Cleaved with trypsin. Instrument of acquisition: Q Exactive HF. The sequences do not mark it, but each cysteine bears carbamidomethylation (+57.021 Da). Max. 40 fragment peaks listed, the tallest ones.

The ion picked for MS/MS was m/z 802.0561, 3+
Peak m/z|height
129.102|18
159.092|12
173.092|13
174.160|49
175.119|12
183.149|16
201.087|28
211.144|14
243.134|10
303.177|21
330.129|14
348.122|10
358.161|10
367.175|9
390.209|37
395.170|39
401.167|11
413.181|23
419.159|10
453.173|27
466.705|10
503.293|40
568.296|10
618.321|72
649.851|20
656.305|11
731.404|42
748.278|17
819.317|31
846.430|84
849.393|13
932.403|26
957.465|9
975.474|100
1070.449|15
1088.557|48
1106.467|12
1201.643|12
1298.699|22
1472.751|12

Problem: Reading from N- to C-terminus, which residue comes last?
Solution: Arginine, symbol R.

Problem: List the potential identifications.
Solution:
1. AEEAAEM(ox)AISSPLLEDIDLSGAR, very high, 99%

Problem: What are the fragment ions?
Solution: a2 at 173.09; y1 at 175.12; int. PL-CO at 183.15; b2 at 201.09; int. PL at 211.14; int. LE at 243.13; y3 at 303.18; b3 at 330.13; int. AEM(ox) at 348.12; int. LED at 358.16; y4 at 390.21; b4 at 401.17; int. AAEM(ox) at 419.16; y5 at 503.29; int. PLLED at 568.30; y6 at 618.32; y12^2 at 649.85; y7 at 731.40; b7 at 748.28; b8 at 819.32; y8 at 846.43; b9 at 932.40; y9-H2O at 957.47; y9 at 975.47; y10 at 1088.56; b11 at 1106.47; y11 at 1201.64; y12 at 1298.70; y14 at 1472.75

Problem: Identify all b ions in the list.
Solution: b2, b3, b4, b7, b8, b9 and b11.

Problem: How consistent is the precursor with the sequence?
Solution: Theoretical m/z = 802.0565, thus error = -0.4 ppm.